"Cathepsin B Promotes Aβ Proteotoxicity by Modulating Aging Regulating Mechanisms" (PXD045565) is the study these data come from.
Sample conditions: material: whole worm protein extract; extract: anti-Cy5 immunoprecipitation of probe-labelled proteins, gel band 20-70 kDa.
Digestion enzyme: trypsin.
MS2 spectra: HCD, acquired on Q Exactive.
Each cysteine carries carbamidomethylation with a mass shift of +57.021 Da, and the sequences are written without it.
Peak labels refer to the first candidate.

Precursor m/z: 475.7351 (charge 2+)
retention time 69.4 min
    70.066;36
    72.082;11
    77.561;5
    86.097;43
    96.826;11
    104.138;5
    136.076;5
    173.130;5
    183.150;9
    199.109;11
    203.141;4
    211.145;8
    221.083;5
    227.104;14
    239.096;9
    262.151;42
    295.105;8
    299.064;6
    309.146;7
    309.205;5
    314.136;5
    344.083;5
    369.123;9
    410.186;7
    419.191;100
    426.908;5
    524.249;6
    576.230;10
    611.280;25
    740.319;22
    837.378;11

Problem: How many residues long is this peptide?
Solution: Residues: 8.

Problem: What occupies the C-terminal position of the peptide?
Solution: R = arginine.

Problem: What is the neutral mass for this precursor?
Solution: It is 949.456 Da, since (m/z − 1.00728) × 2 gives that value.

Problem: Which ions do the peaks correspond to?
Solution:
* 419.191 = y7^2+
* 86.097 = immonium L/I
* 262.151 = y2
* 70.066 = immonium P
* 611.280 = y5
* 740.319 = y6
* 227.104 = int. PE
* 199.109 = int. PE-28
* 837.378 = y7
* 576.230 = int. PESFD
* 183.150 = a2
* 211.145 = b2
* 410.186 = y7-18^2+
* 524.249 = y4
* 314.136 = int. PES

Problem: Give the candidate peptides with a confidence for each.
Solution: IPESFDSR
Est. probability: 0.99

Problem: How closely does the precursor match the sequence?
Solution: Theoretical m/z 475.7325; mass error +5.4 ppm.